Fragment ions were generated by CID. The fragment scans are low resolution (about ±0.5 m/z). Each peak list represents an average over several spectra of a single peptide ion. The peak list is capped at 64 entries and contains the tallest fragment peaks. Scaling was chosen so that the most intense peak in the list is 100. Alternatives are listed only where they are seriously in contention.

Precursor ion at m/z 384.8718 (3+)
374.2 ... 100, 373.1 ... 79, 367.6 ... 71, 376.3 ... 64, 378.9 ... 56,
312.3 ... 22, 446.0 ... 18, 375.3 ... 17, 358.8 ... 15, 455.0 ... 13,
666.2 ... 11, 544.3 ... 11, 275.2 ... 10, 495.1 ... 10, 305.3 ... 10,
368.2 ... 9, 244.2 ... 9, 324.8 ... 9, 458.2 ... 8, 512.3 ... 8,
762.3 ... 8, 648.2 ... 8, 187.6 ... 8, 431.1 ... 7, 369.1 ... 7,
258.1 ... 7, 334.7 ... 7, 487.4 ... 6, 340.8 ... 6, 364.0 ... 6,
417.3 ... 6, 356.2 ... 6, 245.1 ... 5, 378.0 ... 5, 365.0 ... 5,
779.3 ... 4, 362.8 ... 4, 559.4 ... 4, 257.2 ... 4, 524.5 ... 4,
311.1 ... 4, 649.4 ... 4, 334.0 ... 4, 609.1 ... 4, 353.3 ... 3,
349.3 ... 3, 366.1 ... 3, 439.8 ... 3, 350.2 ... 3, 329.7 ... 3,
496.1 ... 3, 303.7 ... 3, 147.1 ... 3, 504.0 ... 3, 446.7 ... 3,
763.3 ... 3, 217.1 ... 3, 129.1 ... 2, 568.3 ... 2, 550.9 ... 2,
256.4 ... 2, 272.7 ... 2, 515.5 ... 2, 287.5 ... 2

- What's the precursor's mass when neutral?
  Take the m/z, subtract 1.00728, multiply what remains by 3, and you get 1151.594 Da.

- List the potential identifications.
  * DEHINGLVQK (0.99)

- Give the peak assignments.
  y1 147.1
a2 217.1
y4^2 244.2
y2-17 258.1
y5^2 272.7
y2 275.2
b5^2 305.3
b6-18^2 324.8
y6^2 329.7
y3-18 356.2
y3 374.2
y3+i 375.3
precursor-18^3 378.9
b8^2 439.8
y8^2 455.0
y4 487.4
b4 495.1
b4+i 496.1
y5 544.3
b6-18 648.2
b6 666.2
b7 779.3